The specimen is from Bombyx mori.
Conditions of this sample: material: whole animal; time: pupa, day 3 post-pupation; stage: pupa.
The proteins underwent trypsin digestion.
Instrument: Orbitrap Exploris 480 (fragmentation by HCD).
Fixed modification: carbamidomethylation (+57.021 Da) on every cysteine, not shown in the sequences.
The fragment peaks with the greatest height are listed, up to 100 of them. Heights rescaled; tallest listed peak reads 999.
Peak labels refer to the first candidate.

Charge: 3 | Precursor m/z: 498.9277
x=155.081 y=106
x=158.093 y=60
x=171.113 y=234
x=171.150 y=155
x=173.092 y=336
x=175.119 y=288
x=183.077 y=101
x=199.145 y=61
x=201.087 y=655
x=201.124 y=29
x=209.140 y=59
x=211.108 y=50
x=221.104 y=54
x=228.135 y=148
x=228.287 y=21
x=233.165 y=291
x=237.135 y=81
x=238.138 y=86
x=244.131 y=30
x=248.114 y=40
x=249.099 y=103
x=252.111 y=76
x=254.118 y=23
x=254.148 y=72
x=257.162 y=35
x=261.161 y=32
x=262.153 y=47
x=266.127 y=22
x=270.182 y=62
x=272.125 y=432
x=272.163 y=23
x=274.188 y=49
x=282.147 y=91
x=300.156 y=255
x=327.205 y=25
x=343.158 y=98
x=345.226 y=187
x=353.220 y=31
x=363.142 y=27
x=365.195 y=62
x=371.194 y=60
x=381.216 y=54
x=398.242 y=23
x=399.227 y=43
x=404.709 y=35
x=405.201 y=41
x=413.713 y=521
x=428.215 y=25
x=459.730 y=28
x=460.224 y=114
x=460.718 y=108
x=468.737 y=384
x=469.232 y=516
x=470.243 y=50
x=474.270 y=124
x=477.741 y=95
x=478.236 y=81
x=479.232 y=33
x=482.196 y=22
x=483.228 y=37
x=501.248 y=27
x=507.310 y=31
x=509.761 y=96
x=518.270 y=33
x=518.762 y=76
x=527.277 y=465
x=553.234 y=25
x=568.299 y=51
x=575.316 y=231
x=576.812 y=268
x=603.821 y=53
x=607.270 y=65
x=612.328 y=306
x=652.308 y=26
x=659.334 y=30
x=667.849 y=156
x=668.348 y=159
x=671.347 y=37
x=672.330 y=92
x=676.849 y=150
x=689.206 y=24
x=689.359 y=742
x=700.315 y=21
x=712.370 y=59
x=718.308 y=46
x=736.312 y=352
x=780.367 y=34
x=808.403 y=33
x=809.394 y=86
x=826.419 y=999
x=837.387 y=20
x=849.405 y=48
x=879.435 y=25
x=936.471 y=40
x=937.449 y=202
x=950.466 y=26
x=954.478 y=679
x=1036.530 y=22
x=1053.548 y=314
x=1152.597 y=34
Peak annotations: 175.119: y1 +R, 274.188: y2 +V, 345.226: y3 +A, 474.270: y4 +E, 575.316: y5 +T, 689.359: y6 +N, 826.419: y7 +H, 413.713: y7^2, 954.478: y8 +Q, 477.741: y8^2, 1053.548: y9 +V, 527.277: y9^2, 576.812: y10^2 +V, 612.328: y11^2 +A, 676.849: y12^2 +E, 712.370: y13^2 +A, 272.125: b3 +AAE, 343.158: b4 +A, 158.093: y1-NH3, 257.162: y2-NH3, 671.347: y6-H2O, 672.330: y6-NH3, 808.403: y7-H2O, 809.394: y7-NH3, 404.709: y7-H2O^2, 405.201: y7-NH3^2, 936.471: y8-H2O, 937.449: y8-NH3, 468.737: y8-H2O^2, 469.232: y8-NH3^2, 518.270: y9-H2O^2, 518.762: y9-NH3^2, 568.299: y10-NH3^2, 603.821: y11-NH3^2, 667.849: y12-H2O^2, 244.131: a3, 171.113: int(AV), 171.150: int(VV-CO), 173.092: int(AE-CO), 183.077: int(AE-H2O), 199.145: int(VV), 201.087: int(AE), 228.135: int(VQ), 252.111: int(HN), 266.127: int(QH), 270.182: int(AVV), 282.147: int(EAV-H2O), 300.156: int(EAV), 327.205: int(VVQ), 365.195: int(VQH), 371.194: int(AEAV), 398.242: int(AVVQ), 399.227: int(EAVV), 668.348: y12-H2O^2 isotope
Leading candidate: AAEAVVQHNTEAVR
Conf.: secure, 99%
Alternatives: -
Molecular formula: C62H103N21O22
Calculated mass: 1493.7587 Da
Share of listed intensity explained: 80%
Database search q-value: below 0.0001
Source protein: Putative cuticle protein (BmorCPH4, C0H6G0)
Residues: 57-70
Taxon: Bombyx mori
Order taken from the database: none